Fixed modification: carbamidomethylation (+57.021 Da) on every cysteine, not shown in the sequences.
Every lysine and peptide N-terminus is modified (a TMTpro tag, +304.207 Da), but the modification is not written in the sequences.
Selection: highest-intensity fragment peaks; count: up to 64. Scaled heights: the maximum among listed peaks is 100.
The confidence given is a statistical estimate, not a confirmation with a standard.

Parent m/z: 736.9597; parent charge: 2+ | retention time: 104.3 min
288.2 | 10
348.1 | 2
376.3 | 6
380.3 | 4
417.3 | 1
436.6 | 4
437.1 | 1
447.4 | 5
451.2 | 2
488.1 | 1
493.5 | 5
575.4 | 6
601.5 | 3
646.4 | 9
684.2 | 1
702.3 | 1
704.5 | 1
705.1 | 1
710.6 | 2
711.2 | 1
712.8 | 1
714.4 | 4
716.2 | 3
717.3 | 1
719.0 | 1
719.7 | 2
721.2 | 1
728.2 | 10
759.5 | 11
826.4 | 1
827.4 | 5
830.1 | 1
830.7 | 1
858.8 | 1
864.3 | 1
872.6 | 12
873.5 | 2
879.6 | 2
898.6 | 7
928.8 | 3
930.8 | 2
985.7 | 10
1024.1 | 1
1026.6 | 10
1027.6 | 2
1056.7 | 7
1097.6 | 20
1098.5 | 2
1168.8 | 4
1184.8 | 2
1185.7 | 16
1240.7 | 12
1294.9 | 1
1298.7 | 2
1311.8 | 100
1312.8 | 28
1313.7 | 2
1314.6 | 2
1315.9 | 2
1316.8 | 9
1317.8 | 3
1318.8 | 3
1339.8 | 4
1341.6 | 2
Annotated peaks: 288.2 (y2), 417.3 (y3), 601.5 (y5), 714.4 (y6), 827.4 (y7), 898.6 (y8), 1026.6 (y9), 1097.6 (y10), 376.3 (b1), 447.4 (b2), 575.4 (b3), 646.4 (b4), 759.5 (b5), 872.6 (b6), 985.7 (b7), 1056.7 (b8), 1185.7 (b9), 1168.8 (b9-NH3), 728.2 (prec-H2O++), 873.5 (b6 isotope), 1027.6 (y9 isotope), 1098.5 (y10 isotope)
Best candidate: AAQALLLAELR
Assignment confidence: almost certain
Also possible: none close
Chemical formula: C60[13C]7H118N16[15N]2O18 | Theoretical neutral mass: 1471.9047 Da | Mass error: +0.1 ppm | Organism: Mus musculus | Stretches of unproven order: L10-R11

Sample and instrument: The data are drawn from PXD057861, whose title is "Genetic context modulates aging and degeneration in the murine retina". Species: Mus musculus. The sample: material: retina; mixed conditions: nine mouse strains at 4, 12 and 18 months, both sexes, plus pooled carrier channel. Digestion: trypsin. Acquisition details: instrument Orbitrap Eclipse, fragmentation CID. Fragments were measured at unit resolution, so match them within 0.5 m/z.